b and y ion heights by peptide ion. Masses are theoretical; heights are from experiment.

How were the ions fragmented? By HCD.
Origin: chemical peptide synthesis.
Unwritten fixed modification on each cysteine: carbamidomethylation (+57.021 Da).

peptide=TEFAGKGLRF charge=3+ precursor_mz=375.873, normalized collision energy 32
166.0863 (70) (y1)
231.0975 (90) (b2)
310.6976 (70) (y5 2+)
322.1874 (80) (y2)
339.2083 (220) (y6 2+)
374.7269 (450) (y7 2+)
435.2714 (80) (y3)
448.2610 (170) (y8 2+)
492.2929 (1000) (y4)
512.7823 (40) (y9 2+)
620.3879 (160) (y5)
677.4093 (820) (y6)
748.4464 (550) (y7)
895.5148 (20) (y8)

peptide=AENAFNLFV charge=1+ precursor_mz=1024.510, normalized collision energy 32
201.0870 (240) (b2)
265.1547 (210) (y2)
315.1299 (960) (b3)
386.1670 (1000) (b4)
533.2354 (320) (b5)
647.2784 (250) (b6)
760.3624 (710) (b7)
907.4308 (70) (b8)

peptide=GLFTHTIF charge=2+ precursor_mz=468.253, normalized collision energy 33
166.0863 (1000) (y1)
171.1128 (330) (b2)
279.1703 (30) (y2)
517.2769 (190) (y4)
556.2878 (130) (b5)
618.3246 (170) (y5)
657.3355 (390) (b6)
765.3930 (200) (y6)
770.4196 (70) (b7)

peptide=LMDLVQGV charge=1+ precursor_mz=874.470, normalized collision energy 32
118.0863 (40) (y1)
245.1318 (90) (b2)
303.1663 (120) (y3)
360.1588 (1000) (b3)
402.2347 (40) (y4)
473.2428 (250) (b4)
572.3112 (70) (b5)
700.3698 (20) (b6)
757.3913 (20) (b7)

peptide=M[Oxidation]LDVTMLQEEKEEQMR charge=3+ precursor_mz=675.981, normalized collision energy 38
175.1190 (1000) (y1)
261.1267 (750) (b2)
306.1594 (170) (y2)
376.1537 (680) (b3)
434.2180 (560) (y3)
563.2606 (730) (y4)
660.3167 (320) (y10 2+)
692.3032 (900) (y5)
725.8369 (130) (y11 2+)
776.3607 (150) (y12 2+)
820.3943 (870) (b7)
949.4407 (800) (y7)
1078.4834 (990) (y8)
1206.5381 (670) (b10)
1319.6260 (440) (y10)

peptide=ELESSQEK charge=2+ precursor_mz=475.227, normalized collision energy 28
147.1128 (190) (y1)
243.1339 (150) (b2)
276.1554 (160) (y2)
354.1639 (190) (y6 2+)
404.2140 (140) (y3)
491.2460 (400) (y4)
578.2780 (1000) (y5)
707.3206 (700) (y6)

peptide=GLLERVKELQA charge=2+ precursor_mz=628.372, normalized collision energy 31
171.1128 (235) (b2)
218.1135 (471) (y2)
284.1969 (177) (b3)
331.1976 (118) (y3)
413.2395 (59) (b4)
463.2769 (235) (b8 2+)
519.8190 (353) (b9 2+)
569.3406 (294) (b5)
583.8482 (529) (b10 2+)
588.3351 (59) (y5)
668.4090 (353) (b6)
796.5040 (706) (b7)
925.5466 (882) (b8)
972.5472 (294) (y8)
1038.6306 (1000) (b9)
1085.6313 (235) (y9)

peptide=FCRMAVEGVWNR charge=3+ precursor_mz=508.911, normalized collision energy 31
175.1190 (160) (y1)
232.6074 (30) (b3 2+)
238.1242 (60) (y3 2+)
287.6584 (40) (y4 2+)
289.1619 (190) (y2)
298.1276 (40) (b4 2+)
308.1064 (20) (b2)
333.6461 (120) (b5 2+)
383.1804 (50) (b6 2+)
447.7017 (20) (b7 2+)
464.2075 (80) (b3)
475.2412 (1000) (y3)
574.3096 (180) (y4)
595.2479 (80) (b4)
609.3140 (100) (y10 2+)
618.7863 (10) (b10 2+)
631.3311 (940) (y5)
666.2850 (680) (b5)
689.3293 (250) (y11 2+)
760.3737 (640) (y6)
765.3535 (350) (b6)
859.4421 (80) (y7)
894.3961 (110) (b7)
930.4792 (10) (y8)
951.4175 (290) (b8)
1050.4860 (40) (b9)

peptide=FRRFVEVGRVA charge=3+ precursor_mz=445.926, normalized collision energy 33
189.1234 (120) (y2)
230.6426 (300) (b3 2+)
251.1608 (20) (y5 2+)
304.1768 (120) (b2)
353.7110 (50) (b5 2+)
402.2459 (880) (y4)
418.2323 (440) (b6 2+)
460.2779 (30) (b3)
467.7665 (110) (b7 2+)
496.2773 (210) (b8 2+)
501.3144 (1000) (y5)
516.8011 (220) (y9 2+)
574.3278 (30) (b9 2+)
630.3569 (850) (y6)
729.4254 (160) (y7)
876.4938 (90) (y8)

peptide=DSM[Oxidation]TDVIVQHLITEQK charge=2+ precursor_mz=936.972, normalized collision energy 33
147.1128 (180) (y1)
203.0663 (80) (b2)
275.1714 (320) (y2)
350.1017 (380) (b3)
404.2140 (160) (y3)
451.1493 (240) (b4)
505.2617 (850) (y4)
548.3115 (40) (y9 2+)
566.1763 (520) (b5)
604.8535 (70) (y10 2+)
618.3457 (380) (y5)
654.3877 (110) (y11 2+)
665.2447 (450) (b6)
711.9012 (70) (y12 2+)
731.4298 (350) (y6)
762.4250 (110) (y13 2+)
778.3287 (200) (b7)
835.9427 (90) (y14 2+)
868.4887 (580) (y7)
877.3972 (100) (b8)
879.4587 (110) (y15 2+)
996.5472 (550) (y8)
1095.6157 (1000) (y9)
1142.5146 (110) (b10)
1208.6997 (850) (y10)
1255.5988 (160) (b11)
1307.7682 (280) (y11)
1368.6827 (160) (b12)
1422.7952 (220) (y12)
1469.7305 (40) (b13)
1523.8428 (180) (y13)
1598.7731 (30) (b14)

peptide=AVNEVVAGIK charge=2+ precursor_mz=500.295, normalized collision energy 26
147.1128 (50) (y1)
171.1128 (370) (b2)
285.1557 (90) (b3)
317.2183 (60) (y3)
388.2554 (110) (y4)
414.1983 (70) (b4)
415.2425 (150) (y8 2+)
464.7767 (50) (y9 2+)
487.3239 (240) (y5)
513.2667 (40) (b5)
586.3923 (290) (y6)
683.3723 (20) (b7)
715.4349 (200) (y7)
829.4778 (1000) (y8)
928.5462 (10) (y9)